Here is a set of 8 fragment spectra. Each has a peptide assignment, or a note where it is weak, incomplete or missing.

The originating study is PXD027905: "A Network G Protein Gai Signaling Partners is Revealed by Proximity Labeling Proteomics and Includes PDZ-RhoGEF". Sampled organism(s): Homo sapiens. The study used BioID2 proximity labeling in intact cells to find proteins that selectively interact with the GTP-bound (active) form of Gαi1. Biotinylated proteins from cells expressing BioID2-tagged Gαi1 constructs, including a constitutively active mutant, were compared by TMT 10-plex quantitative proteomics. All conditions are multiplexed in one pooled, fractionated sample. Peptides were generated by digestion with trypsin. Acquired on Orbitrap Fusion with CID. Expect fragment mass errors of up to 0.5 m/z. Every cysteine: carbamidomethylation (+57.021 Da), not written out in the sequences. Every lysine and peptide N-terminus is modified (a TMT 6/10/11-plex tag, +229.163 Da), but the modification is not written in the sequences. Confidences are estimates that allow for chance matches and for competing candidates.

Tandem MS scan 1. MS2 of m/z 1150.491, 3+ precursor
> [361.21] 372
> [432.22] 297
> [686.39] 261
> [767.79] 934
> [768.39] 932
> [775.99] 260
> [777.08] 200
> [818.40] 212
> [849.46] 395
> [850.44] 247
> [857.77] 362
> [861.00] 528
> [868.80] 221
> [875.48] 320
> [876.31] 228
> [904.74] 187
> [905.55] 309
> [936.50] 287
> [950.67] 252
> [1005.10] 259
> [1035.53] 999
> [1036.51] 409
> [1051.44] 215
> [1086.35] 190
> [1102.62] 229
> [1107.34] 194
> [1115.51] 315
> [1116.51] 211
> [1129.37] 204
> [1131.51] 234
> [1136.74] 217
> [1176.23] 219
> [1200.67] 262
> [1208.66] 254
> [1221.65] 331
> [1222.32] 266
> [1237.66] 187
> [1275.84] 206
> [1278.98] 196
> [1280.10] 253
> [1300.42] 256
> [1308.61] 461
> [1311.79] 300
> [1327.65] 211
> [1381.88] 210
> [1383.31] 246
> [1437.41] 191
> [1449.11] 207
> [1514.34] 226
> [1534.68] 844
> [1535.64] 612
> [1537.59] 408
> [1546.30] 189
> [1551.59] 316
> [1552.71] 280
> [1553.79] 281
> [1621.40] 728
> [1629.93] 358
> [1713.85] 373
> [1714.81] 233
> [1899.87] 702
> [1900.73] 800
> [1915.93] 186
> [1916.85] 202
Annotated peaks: 361.21 (y3 +SVR) | 432.22 (y4 +A) | 818.40 (y7 +PCE) | 875.48 (y8 +G) | 1221.65 (y11 +GEC) | 1308.61 (y12 +S) | 1534.68 (y14 +PE) | 767.79 (y14^2) | 868.80 (y15^2 +W(ox)) | 1546.30 (y26^2) | 686.39 (b4) | 849.46 (b5 +Y) | 936.50 (b6 +S) | 1136.74 (b8 +VT) | 1713.85 (b12) | 1915.93 (b13 +W(ox)) | 1278.98 (b19-H2O^2) | 1035.53 (y9 or b7) | 850.44 (b5+i) | 876.31 (y8+i) | 1535.64 (y14+i) | 1714.81 (b12+i) | 1916.85 (b13+i)
Sequence: EDIVYSVTCEQCW(ox)PESGECGPCEASVR
Certainty: medium, 75%
Other candidates: another sequence or form - very low, 25%

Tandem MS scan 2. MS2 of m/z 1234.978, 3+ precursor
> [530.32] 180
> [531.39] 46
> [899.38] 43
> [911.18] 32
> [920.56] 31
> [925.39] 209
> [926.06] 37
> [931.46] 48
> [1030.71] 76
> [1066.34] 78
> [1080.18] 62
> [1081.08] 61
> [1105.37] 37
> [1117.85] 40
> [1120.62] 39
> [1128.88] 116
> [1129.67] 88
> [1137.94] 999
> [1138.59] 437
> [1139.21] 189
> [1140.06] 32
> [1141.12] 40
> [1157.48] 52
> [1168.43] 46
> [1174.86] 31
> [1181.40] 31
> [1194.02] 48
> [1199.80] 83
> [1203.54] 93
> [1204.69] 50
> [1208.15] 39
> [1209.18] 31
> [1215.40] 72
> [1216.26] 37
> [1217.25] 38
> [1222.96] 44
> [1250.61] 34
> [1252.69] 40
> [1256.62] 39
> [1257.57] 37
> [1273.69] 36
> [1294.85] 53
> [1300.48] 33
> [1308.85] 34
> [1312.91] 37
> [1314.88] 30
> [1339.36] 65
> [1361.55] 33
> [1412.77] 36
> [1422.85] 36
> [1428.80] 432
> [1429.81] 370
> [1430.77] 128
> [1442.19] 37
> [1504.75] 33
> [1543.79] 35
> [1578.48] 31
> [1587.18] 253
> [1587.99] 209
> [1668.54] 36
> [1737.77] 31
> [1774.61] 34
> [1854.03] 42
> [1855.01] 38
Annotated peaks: 530.32 (y3 +GPK) | 920.56 (y6 +FQD) | 1203.54 (y8 +PW) | 1428.80 (y10 +PQ) | 1543.79 (y11 +D) | 1854.03 (y14 +PNV) | 1215.40 (y17^2 +MSK) | 931.46 (b8) | 1273.69 (b12) | 925.39 (b15^2 +MSK) | 1080.18 (b18^2 +PNV) | 1137.94 (b19^2 +D) | 1587.18 (b26^2) | 1157.48 (b11-NH3) | 1128.88 (b19-H2O^2) | 531.39 (y3+i) | 1204.69 (y8+i) | 1429.81 (y10+i) | 1855.01 (y14+i)
Sequence: SNSGLGGEVSGVMSKPNVDPQPWFQDGPK picked at isotope +1
Certainty: fairly high, 85%
Other candidates: another sequence or form - very low, 15%
Cleavages seen: 8 of 28

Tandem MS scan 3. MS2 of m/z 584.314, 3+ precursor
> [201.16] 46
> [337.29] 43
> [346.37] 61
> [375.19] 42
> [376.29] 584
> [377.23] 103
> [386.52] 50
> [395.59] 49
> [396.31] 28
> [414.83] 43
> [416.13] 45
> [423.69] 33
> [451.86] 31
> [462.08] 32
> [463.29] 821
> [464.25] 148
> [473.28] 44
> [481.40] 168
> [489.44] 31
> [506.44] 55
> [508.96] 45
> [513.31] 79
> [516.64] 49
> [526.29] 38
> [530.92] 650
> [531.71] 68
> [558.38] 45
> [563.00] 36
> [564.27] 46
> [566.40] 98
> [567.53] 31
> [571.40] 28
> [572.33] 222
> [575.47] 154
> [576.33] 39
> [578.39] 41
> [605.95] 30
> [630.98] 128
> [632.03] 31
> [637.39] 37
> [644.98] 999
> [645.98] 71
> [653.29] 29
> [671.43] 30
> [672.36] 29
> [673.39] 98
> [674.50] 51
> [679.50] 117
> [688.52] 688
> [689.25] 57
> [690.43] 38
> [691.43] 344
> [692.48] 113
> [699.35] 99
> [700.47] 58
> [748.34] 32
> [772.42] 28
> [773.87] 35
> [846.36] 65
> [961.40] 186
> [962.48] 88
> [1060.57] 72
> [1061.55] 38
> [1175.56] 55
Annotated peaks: 376.29 (y1 +K) | 463.29 (y2 +S) | 691.43 (y4 +N(deam)L) | 473.28 (b3 +GEG) | 699.35 (b5 +PE) | 846.36 (b6 +F) | 423.69 (b6^2) | 961.40 (b7 +D) | 481.40 (b7^2) | 1060.57 (b8 +V) | 530.92 (b8^2) | 1175.56 (b9 +N(deam)) | 644.98 (b10^2 +L) | 688.52 (b11^2 +S) | 558.38 (y3-H2O) | 673.39 (y4-H2O) | 630.98 (y9-H2O^2) | 679.50 (b11-H2O^2) | 377.23 (y1+i) | 464.25 (y2+i) | 674.50 (y4-H2O+i) | 692.48 (y4+i) | 700.47 (b5+i) | 962.48 (b7+i) | 1061.55 (b8+i)
Sequence: GEGPEFDVN(deam)LSK
Certainty: high, 99%
Cleavages seen: 8 of 11

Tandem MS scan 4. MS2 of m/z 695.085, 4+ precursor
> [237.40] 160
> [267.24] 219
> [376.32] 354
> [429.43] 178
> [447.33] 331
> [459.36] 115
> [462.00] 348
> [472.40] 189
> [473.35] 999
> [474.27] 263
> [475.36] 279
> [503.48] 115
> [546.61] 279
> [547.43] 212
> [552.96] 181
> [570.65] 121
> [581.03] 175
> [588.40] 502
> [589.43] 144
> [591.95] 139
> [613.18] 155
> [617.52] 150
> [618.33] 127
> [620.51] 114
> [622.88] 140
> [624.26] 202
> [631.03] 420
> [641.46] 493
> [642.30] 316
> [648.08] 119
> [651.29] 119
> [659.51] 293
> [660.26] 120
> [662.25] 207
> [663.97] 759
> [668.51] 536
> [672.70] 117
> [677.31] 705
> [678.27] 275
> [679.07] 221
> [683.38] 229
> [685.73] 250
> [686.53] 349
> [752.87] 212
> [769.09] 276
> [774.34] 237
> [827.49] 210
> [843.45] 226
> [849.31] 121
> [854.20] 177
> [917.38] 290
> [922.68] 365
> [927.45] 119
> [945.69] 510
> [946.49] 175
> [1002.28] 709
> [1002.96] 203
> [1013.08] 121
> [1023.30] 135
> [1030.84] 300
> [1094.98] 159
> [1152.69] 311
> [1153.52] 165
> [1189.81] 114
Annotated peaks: 376.32 (y1 +K) | 473.35 (y2 +P) | 237.40 (y2^2) | 588.40 (y3 +D) | 774.34 (y5 +GE) | 546.61 (y8^2 +FGL) | 922.68 (b5) | 462.00 (b5^2) | 591.95 (b7^2 +PY) | 641.46 (b8^2 +V) | 843.45 (b12^2) | 917.38 (b13^2 +F) | 945.69 (b14^2 +G) | 1002.28 (b15^2 +L) | 1030.84 (b16^2 +G) | 1094.98 (b17^2 +E) | 1152.69 (b18^2 +D) | 474.27 (y2+i) | 589.43 (y3+i)
Sequence: HDYNYPYVDSSDFGLGEDPK picked at isotope +1
Certainty: high, 99%
Cleavages seen: 11 of 19

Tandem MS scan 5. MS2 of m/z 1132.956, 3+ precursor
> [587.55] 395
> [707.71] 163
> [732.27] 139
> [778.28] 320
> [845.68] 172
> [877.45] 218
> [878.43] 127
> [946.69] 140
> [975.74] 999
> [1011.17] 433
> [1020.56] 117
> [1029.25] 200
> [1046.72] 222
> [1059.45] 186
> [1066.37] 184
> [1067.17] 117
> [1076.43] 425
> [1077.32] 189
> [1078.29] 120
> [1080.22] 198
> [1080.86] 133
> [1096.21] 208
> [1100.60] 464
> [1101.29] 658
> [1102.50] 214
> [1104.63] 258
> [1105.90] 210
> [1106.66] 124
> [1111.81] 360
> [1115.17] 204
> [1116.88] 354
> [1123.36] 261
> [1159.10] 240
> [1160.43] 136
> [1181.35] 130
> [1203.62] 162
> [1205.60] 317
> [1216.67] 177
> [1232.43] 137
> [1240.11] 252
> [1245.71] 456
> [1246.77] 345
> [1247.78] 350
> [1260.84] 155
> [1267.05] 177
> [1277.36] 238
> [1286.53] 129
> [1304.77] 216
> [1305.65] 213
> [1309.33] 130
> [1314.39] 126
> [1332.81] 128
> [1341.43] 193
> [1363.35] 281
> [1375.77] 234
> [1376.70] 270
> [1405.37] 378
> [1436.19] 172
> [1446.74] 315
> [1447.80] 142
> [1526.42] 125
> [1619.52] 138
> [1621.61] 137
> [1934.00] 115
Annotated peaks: 587.55 (y3 +PNK) | 1245.71 (y9) | 975.74 (y13^2) | 1011.17 (y14^2 +A) | 1046.72 (y15^2 +A) | 1096.21 (y16^2 +V) | 1160.43 (y17^2 +Q) | 1216.67 (y18^2 +L) | 1526.42 (y25^2) | 778.28 (b6) | 877.45 (b7 +V) | 1205.60 (b10 +SLQ) | 1304.77 (b11 +V) | 1375.77 (b12 +A) | 1446.74 (b13 +A) | 1076.43 (b17^2) | 1405.37 (b23^2) | 1159.10 (b19-H2O^2) | 878.43 (b7+i) | 1246.77 (y9+i) | 1305.65 (b11+i) | 1447.80 (b13+i)
Sequence: DFGSAAVSLQVAAPYSKPSMTLEPNK picked at isotope +1
Certainty: high, 99%
Cleavages seen: 11 of 25

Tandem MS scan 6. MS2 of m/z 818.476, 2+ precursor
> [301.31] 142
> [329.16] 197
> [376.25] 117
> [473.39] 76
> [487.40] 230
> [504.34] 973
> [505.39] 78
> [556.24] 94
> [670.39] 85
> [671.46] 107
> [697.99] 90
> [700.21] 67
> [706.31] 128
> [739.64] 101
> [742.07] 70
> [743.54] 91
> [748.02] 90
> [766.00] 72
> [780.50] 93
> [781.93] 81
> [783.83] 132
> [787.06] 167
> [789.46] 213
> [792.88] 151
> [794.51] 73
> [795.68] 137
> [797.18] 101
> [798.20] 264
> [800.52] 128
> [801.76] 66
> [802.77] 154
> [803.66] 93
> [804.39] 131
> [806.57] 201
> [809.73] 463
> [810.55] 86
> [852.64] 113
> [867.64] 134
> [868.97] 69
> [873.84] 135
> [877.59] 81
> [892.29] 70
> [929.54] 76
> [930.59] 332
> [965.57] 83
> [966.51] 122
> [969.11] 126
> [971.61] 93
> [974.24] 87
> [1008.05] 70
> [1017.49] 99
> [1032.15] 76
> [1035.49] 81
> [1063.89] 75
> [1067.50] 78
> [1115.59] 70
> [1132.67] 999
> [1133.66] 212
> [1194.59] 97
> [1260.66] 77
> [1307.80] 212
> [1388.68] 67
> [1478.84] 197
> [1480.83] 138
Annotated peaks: 376.25 (y1 +K) | 504.34 (y2 +Q) | 706.31 (y4 +SN(deam)) | 966.51 (y6 +FI) | 1194.59 (y8 +NN) | 1307.80 (y9 +L) | 329.16 (b1 +V) | 556.24 (b3 +LN) | 670.39 (b4 +N) | 930.59 (b6 +FI) | 1017.49 (b7 +S) | 1132.67 (b8 +N(deam)) | 1260.66 (b9 +Q) | 487.40 (y2-NH3) | 800.52 (b5-NH3) | 1115.59 (b8-NH3) | 301.31 (a1) | 809.73 (precursor-H2O^2) | 505.39 (y2+i) | 1133.66 (b8+i)
Sequence: VLNNFISN(deam)QK
Certainty: high, 99%
Cleavages seen: 8 of 9

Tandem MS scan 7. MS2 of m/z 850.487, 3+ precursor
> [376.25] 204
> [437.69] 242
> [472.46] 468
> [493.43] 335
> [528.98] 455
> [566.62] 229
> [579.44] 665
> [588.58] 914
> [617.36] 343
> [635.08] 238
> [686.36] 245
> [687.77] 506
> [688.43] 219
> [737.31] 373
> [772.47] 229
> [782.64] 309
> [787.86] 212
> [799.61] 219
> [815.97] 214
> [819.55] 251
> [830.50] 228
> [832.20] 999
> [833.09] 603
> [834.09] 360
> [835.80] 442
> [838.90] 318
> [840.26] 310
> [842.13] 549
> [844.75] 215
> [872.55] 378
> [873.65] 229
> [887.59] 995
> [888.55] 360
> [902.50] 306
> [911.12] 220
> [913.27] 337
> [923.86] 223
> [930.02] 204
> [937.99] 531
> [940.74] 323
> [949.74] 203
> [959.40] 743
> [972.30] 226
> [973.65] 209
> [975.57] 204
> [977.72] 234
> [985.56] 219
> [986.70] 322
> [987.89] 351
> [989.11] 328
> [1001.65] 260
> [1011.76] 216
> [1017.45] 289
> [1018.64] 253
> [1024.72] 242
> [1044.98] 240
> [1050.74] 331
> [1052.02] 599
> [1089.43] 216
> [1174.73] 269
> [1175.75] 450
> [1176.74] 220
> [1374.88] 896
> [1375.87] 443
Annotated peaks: 887.59 (y8) | 986.70 (y9 +V) | 1374.88 (y12 +PYQ) | 687.77 (y12^2) | 838.90 (y15^2 +SLT) | 437.69 (b6^2) | 1175.75 (b9 +SLT) | 588.58 (b9^2) | 782.64 (b12^2 +PYQ) | 832.20 (b13^2 +V) | 772.47 (y7-H2O) | 844.75 (precursor-H2O^3) | 888.55 (y8+i) | 1176.74 (b9+i) | 1375.87 (y12+i)
Sequence: PLSPLHSLTPYQVPFNAVALR
Certainty: medium, 70%
Other candidates: another sequence or form - very low, 30%

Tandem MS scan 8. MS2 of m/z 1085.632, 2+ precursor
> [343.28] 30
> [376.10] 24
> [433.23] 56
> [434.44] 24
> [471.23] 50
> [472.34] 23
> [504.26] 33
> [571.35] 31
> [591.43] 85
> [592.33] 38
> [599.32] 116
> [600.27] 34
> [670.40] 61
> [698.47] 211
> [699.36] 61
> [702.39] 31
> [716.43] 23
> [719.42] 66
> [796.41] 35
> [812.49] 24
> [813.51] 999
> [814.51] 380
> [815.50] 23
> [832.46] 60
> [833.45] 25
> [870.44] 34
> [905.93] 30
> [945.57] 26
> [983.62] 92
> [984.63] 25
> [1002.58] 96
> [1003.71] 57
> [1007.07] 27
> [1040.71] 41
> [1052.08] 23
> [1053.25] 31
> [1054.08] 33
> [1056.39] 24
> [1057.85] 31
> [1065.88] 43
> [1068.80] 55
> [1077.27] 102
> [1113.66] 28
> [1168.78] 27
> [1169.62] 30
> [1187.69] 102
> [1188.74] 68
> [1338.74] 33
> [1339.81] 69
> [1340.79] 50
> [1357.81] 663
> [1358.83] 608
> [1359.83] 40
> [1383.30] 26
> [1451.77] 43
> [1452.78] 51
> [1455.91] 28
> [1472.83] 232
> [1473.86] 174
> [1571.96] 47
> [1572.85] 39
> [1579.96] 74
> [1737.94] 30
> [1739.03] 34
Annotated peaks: 433.23 (y2 +GK) | 504.26 (y3 +A) | 591.43 (y4 +S) | 719.42 (y5 +Q) | 832.46 (y6 +I) | 945.57 (y7 +L) | 1002.58 (y8 +G) | 1187.69 (y10 +GQ) | 1357.81 (y12 +GL) | 1472.83 (y13 +N(deam)) | 1571.96 (y14 +V) | 343.28 (b1 +L) | 471.23 (b2 +Q) | 599.32 (b3 +Q) | 698.47 (b4 +V) | 813.51 (b5 +N(deam)) | 870.44 (b6 +G) | 983.62 (b7 +L) | 1040.71 (b8 +G) | 1168.78 (b9 +Q) | 1338.74 (b11 +GL) | 1451.77 (b12 +I) | 1579.96 (b13 +Q) | 1737.94 (b15 +SA) | 702.39 (y5-NH3) | 1113.66 (y9-NH3) | 1169.62 (y10-H2O) | 1339.81 (y12-H2O) | 796.41 (b5-NH3) | 571.35 (a3) | 592.33 (y4+i) | 600.27 (b3+i) | 699.36 (b4+i) | 814.51 (b5+i) | 833.45 (y6+i) | 1003.71 (y8+i) | 1188.74 (y10+i) | 1358.83 (y12+i) | 1473.86 (y13+i) | 1572.85 (y14+i) | 1739.03 (b15+i)
Sequence: LQQVN(deam)GLGQGLIQSAGK
Certainty: high, 99%
Cleavages seen: 15 of 16